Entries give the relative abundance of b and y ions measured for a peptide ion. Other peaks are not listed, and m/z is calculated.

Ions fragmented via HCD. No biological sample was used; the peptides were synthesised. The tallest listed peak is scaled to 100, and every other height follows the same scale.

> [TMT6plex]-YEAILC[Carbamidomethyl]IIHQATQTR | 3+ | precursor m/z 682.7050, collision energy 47
175.12	21	y1
276.17	6	y2
393.23	14	b1
404.23	4	y3
421.22	5	y7++
505.27	7	y4
522.28	50	b2
576.31	22	y5
593.31	100	b3
704.37	25	y6
706.40	78	b4
819.48	33	b5
841.43	17	y7
954.51	7	y8
979.51	10	b6
1067.60	2	y9
1092.60	1	b7
1227.63	1	y10

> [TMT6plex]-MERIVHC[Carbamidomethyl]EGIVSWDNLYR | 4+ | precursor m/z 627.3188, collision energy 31
175.12	5	y1
338.18	6	y2
385.87	2	b7+++
428.88	2	b8+++
447.89	27	b9+++
451.27	5	y3
498.29	10	b6++
565.31	20	y4
578.30	4	b7++
642.82	13	b8++
671.33	100	b9++
680.34	42	y5
727.88	81	b10++
777.41	27	b11++
820.93	13	b12++
858.51	2	b5
866.42	26	y6
953.45	55	y7
1052.52	14	y8

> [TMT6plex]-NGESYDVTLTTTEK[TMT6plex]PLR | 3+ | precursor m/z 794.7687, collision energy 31
175.12	33	y1
344.21	13	b1
371.76	67	y4++
385.26	29	y3
436.28	3	y5++
486.81	6	y6++
530.28	19	b3
537.33	10	y7++
587.85	18	y8++
617.31	15	b4
644.40	16	y9++
694.92	19	y10++
742.51	12	y4
744.45	100	y11++
801.97	9	y12++
871.56	16	y5
883.50	9	y13++
895.40	98	b6
927.01	25	y14++
972.60	20	y6
991.54	6	y15++
994.47	34	b7
999.53	49	b14++
1020.05	18	y16++
1048.05	5	b15++
1073.65	32	y7
1095.52	29	b8
1104.59	49	b16++
1174.70	42	y8
1208.60	14	b9
1287.78	21	y9
1388.83	15	y10
1640.79	11	b13

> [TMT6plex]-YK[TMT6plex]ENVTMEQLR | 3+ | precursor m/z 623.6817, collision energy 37
175.12	100	y1
288.20	10	y2
375.75	12	b2++
393.23	18	b1
416.26	38	y3
440.27	30	b3++
497.29	78	b4++
545.30	12	y4
546.83	48	b5++
597.35	82	b6++
662.87	48	b7++
676.34	22	y5
727.39	70	b8++
738.91	28	y10++
777.39	52	y6
791.42	34	b9++
847.96	32	b10++
876.46	18	y7
879.53	2	b3
990.50	26	y8
993.58	6	b4
1119.55	18	y9
1193.69	2	b6

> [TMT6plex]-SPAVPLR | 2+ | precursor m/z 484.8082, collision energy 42
175.12	78	y1
288.20	2	y2
317.20	40	b1
385.26	24	y3
414.26	2	b2
484.32	8	y4
485.29	100	b3
555.36	6	y5
584.36	74	b4
652.41	35	y6
681.41	3	b5

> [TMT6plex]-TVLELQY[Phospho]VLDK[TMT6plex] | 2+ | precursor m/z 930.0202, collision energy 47
331.22	100	b1
376.28	61	y1
430.29	70	b2
491.30	13	y2
543.37	36	b3
604.39	10	y3
672.41	43	b4
703.46	4	y4
785.50	10	b5
913.56	8	b6
946.48	1	y5

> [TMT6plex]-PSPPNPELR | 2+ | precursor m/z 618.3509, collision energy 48
175.12	100	y1
288.20	85	y2
327.22	3	b1
414.26	92	b2
417.25	2	y3
511.31	4	b3
514.30	27	y4
608.36	2	b4
628.34	4	y5
722.40	41	b5
725.39	11	y6
822.45	19	y7
909.48	5	y8
948.50	2	b7

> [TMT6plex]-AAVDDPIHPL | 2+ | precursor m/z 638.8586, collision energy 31
229.15	66	y2
301.21	4	b1
366.21	25	y3
372.24	4	b2
471.31	6	b3
524.78	59	b8++
573.31	3	b9++
576.35	22	y5
586.34	23	b4
691.38	4	y6
701.37	100	b5
798.42	15	b6
911.50	97	b7
1048.56	16	b8